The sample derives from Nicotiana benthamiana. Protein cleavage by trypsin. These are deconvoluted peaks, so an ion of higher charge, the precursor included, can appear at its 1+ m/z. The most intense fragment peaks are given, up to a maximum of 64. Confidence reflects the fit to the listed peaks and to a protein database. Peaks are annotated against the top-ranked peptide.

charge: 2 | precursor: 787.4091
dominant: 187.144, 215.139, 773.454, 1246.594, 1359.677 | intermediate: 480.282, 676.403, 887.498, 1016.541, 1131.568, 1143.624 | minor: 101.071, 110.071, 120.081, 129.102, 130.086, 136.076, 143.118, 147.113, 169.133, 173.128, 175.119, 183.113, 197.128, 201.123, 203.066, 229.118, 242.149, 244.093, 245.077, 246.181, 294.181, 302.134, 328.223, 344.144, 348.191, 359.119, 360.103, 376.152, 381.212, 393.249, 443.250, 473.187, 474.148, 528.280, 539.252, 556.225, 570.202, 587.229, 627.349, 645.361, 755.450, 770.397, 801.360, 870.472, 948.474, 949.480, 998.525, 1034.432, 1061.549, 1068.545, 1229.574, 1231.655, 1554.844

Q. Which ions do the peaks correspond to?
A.
147.113  y(1) +K
246.181  y(2) +V
393.249  y(3) +F
480.282  y(4) +S
676.403  y(6) +PV
773.454  y(7) +P
887.498  y(8) +N
1016.541  y(9) +E
1131.568  y(10) +D
1246.594  y(11) +D
1359.677  y(12) +I
215.139  b(2) +TI
328.223  b(3) +I
443.250  b(4) +D
801.360  b(7) +DEN
129.102  y(1)-18
130.086  y(1)-17
755.450  y(7)-18
870.472  y(8)-17
998.525  y(9)-18
1229.574  y(11)-17
197.128  b(2)-18
187.144  a(2)
201.123  int(ID-28)
229.118  int(ID)
244.093  int(EN)
245.077  int(DE)
294.181  int(PPV)
344.144  int(IDD)
359.119  int(DEN)
360.103  int(DDE)
381.212  int(PPVS)
473.187  int(IDDE)
474.148  int(DDEN)
528.280  int(PPVSF)
627.349  int(PPVSFV)
120.081  immonium F

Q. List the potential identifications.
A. TIIDDENPPVSFVK [99%]